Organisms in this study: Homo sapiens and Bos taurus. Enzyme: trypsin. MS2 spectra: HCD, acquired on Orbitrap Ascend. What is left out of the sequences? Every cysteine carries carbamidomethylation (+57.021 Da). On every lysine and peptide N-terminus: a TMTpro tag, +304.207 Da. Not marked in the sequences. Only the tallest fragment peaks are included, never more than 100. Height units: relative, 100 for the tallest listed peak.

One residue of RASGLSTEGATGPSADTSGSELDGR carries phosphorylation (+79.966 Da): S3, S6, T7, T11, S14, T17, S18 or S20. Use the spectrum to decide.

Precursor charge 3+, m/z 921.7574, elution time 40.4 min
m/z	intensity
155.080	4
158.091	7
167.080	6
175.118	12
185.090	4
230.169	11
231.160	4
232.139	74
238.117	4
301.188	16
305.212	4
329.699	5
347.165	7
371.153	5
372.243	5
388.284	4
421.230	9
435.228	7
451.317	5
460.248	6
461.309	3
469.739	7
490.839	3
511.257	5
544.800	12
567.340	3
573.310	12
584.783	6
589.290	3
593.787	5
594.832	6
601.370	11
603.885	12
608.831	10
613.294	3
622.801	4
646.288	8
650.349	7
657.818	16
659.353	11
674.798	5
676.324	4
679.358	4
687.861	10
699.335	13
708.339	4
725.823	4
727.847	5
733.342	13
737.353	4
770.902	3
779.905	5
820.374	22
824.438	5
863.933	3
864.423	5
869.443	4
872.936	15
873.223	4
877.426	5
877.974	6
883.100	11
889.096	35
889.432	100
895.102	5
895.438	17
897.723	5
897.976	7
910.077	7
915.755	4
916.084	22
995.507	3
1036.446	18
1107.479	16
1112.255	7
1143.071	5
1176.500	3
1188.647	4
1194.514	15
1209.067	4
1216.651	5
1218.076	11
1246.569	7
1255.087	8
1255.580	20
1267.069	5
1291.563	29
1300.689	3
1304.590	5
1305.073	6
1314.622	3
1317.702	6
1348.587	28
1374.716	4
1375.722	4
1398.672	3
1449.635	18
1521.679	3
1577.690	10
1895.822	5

Site: S3. Peptide: RAS[Phospho]GLSTEGATGPSADTSGSELDGR. The observation of b5(2+) at 435.228 and b5 at 869.443 is consistent with S3 and inconsistent with S6. Take b5(2+) at 435.228 and b5 at 869.443: this evidence fits S3 and not T7. The observation of b10(2+) at 657.818, y15 at 1449.635 and y17 at 1577.690 is consistent with S3 and inconsistent with T11.

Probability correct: 99%
Fragment assignments: 155.080: int(GP) | 158.091: y1-NH3 | 167.080: int(PS-H2O) | 175.118: y1 | 185.090: int(PS) | 231.160: b1(2+) | 232.139: y2 | 301.188: b3-H3PO4(2+) | 305.212: cleaved tag | 329.699: b4-H3PO4(2+) | 347.165: y3 | 371.153: int(PSAD) | 435.228: b5(2+) | 460.248: y4 | 461.309: b1 | 469.739: b6-H2O(2+) | 544.800: b8-H3PO4(2+) | 573.310: b9-H3PO4(2+) | 584.783: b8-H2O(2+) | 589.290: y5 | 593.787: b8(2+) | 601.370: b3-H3PO4 | 608.831: b10-H3PO4(2+) | 613.294: b9-H2O(2+) | 646.288: y13(2+) | 657.818: b10(2+) | 659.353: b11-H3PO4(2+) | 674.798: y14(2+) | 676.324: y6 | 687.861: b12-H3PO4(2+) | 699.335: b11-H2O(2+) | 708.339: b11(2+) | 727.847: b12-H2O(2+) | 733.342: y7 | 779.905: b14-H3PO4(2+) | 820.374: y8 | 869.443: b5 | 872.936: b16-H3PO4(2+) | 889.096: prec-H3PO4(3+) | 889.432: prec-H3PO4(3+) iso1 | 915.755: prec-H2O(3+) | 916.084: prec-NH3(3+) | 1036.446: y10 | 1107.479: y11 | 1176.500: y12-H2O | 1194.514: y12 | 1216.651: b10-H3PO4 | 1291.563: y13 | 1314.622: b10 | 1317.702: b11-H3PO4 | 1348.587: y14 | 1374.716: b12-H3PO4 | 1375.722: b12-H3PO4 iso1 | 1449.635: y15 | 1577.690: y17